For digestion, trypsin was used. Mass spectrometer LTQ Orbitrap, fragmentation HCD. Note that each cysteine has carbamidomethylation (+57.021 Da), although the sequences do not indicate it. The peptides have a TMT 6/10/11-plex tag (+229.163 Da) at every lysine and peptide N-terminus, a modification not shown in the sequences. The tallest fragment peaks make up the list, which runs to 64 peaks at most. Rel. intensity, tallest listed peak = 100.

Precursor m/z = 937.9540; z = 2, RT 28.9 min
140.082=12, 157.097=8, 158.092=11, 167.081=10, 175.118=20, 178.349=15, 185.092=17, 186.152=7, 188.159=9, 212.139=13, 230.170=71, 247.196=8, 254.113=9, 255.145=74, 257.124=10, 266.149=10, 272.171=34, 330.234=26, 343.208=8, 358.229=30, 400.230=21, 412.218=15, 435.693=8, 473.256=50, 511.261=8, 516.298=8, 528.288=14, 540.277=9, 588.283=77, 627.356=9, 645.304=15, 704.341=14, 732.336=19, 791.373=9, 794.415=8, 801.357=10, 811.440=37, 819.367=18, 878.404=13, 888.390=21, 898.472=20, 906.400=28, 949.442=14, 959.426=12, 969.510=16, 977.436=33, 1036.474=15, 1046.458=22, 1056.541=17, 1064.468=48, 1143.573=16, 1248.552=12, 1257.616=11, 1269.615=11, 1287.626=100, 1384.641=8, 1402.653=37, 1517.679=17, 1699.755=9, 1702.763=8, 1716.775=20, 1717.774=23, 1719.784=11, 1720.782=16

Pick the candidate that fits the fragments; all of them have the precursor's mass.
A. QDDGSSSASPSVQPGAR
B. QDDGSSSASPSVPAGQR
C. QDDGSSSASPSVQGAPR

The answer is C. b and y ions with a match: 22 for A, 21 for B and 24 for C.

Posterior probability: 99%
Assigned peaks:
| m/z | ion |
|---|---|
| 157.097 | int. SP-CO |
| 158.092 | y_1-NH3 |
| 167.081 | int. SP-H2O |
| 175.118 | y_1 |
| 185.092 | int. SP |
| 230.170 | cleaved tag |
| 255.145 | y_2-NH3 |
| 257.124 | int. QGA |
| 272.171 | y_2 |
| 330.234 | a_1 |
| 343.208 | y_3 |
| 358.229 | b_1 |
| 400.230 | y_4 |
| 412.218 | int. PSVQ |
| 473.256 | b_2 |
| 511.261 | y_5-NH3 |
| 528.288 | y_5 |
| 540.277 | int. PSVQGA |
| 588.283 | b_3 |
| 627.356 | y_6 |
| 645.304 | b_4 |
| 704.341 | a_5 |
| 732.336 | b_5 |
| 791.373 | a_6 |
| 794.415 | y_8-NH3 |
| 801.357 | b_6-H2O |
| 811.440 | y_8 |
| 819.367 | b_6 |
| 878.404 | a_7 |
| 888.390 | b_7-H2O |
| 898.472 | y_9 |
| 906.400 | b_7 |
| 949.442 | a_8 |
| 959.426 | b_8-H2O |
| 969.510 | y_10 |
| 977.436 | b_8 |
| 1036.474 | a_9 |
| 1046.458 | b_9-H2O |
| 1056.541 | y_11 |
| 1064.468 | b_9 |
| 1143.573 | y_12 |
| 1248.552 | b_11 |
| 1269.615 | y_14-H2O |
| 1287.626 | y_14 |
| 1384.641 | y_15-H2O |
| 1402.653 | y_15 |
| 1517.679 | y_16 |